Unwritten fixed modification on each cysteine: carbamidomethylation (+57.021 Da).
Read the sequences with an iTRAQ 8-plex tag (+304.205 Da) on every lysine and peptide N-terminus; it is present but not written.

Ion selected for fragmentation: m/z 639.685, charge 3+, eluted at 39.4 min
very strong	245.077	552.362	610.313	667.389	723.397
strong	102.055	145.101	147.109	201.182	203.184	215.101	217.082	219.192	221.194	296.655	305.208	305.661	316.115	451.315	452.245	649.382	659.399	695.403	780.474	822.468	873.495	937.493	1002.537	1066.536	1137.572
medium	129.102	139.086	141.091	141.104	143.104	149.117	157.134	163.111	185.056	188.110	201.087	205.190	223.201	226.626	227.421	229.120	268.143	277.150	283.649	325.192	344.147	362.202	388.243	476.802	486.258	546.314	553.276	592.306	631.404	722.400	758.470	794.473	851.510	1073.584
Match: M(+15.99)TGLVDEAIDTK, 99%
PTMs: oxidation on M1
Intensity explained: 67%
Bonds covered: 10 of 11
Neutral mass: 1916.033 Da
Identified fragments: 102.055 -> immonium E, 201.087 -> internal EA, 215.101 -> internal VD, 217.082 -> internal DT, 245.077 -> internal DE, 305.208 -> whole tag, 316.115 -> internal DEA, 325.192 -> y3-H2O^2, 451.315 -> y1, 452.245 -> b1, 546.314 -> b3-CH4SO, 552.362 -> y2, 592.306 -> b3-H2O, 610.313 -> b3, 649.382 -> y3-H2O, 659.399 -> b4-CH4SO, 667.389 -> y3, 695.403 -> a4, 723.397 -> b4, 758.470 -> b5-CH4SO, 780.474 -> y4, 794.473 -> a5, 822.468 -> b5, 851.510 -> y5, 873.495 -> b6-CH4SO, 937.493 -> b6, 1002.537 -> b7-CH4SO, 1066.536 -> b7, 1137.572 -> b8

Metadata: Organism: Capra hircus. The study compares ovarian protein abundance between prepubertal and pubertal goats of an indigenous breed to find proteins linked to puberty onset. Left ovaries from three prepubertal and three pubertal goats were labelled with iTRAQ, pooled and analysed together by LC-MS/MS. Recorded for this sample: strain: Anhui white goat; material: ovary; itraq mix: prepubertal and pubertal ovaries. The enzyme used for digestion was trypsin. Note that the instrument was Q Exactive HF.